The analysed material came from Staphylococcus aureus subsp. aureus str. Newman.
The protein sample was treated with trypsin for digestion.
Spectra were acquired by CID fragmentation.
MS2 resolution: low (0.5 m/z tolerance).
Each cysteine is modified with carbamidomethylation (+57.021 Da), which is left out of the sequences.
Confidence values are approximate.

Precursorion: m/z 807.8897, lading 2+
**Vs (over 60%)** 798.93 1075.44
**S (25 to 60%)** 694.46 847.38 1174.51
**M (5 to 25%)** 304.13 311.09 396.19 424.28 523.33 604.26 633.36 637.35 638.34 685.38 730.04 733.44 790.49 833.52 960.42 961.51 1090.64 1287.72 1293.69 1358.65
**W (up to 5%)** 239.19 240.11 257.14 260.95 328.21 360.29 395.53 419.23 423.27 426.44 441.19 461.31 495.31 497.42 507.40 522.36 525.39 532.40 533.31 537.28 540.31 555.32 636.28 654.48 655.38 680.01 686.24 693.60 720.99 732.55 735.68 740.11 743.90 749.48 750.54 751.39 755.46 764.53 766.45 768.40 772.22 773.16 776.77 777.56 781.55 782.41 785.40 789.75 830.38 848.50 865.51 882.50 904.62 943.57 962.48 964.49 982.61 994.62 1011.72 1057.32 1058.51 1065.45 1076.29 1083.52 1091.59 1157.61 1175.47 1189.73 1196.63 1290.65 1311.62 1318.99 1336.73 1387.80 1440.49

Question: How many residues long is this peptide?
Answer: 14 residues in total.

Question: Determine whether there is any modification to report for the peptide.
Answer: Nope.

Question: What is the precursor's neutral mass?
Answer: 1613.765 Da, the result of (m/z minus 1.00728) times 2.

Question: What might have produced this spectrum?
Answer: QQALVDINEANDER, almost certain

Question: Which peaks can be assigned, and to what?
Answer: y2 304.13, b3-NH3 311.09, b3 328.21, y3 419.23, b4-H2O 423.27, b4-NH3 or y7++ 424.28, b5-H2O 522.36, b5-NH3 523.33, y4 533.31, b5 540.31, y5 604.26, b6-H2O 637.35, b6-NH3 638.34, y12++ 680.01, y6 733.44, y13++ 743.90, b7-H2O 750.54, b7-NH3 751.39, b7 768.40, prec-H2O++ 798.93, y7-NH3 830.38, y7 847.38, y7 iso1 848.50, y8 960.42, b9-NH3 994.62, y9-NH3 1058.51, b10-NH3 1065.45, y9 1075.44, y9 iso1 1076.29, y10 1174.51, y10 iso1 1175.47, y11 1287.72, b12-H2O 1293.69, b12 1311.62, y12 1358.65

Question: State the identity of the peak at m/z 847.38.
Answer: The signal at m/z 847.38 is annotated y7: the last 7 residues (NEANDER), charge 1+.

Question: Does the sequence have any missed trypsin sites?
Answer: No missed cleavages.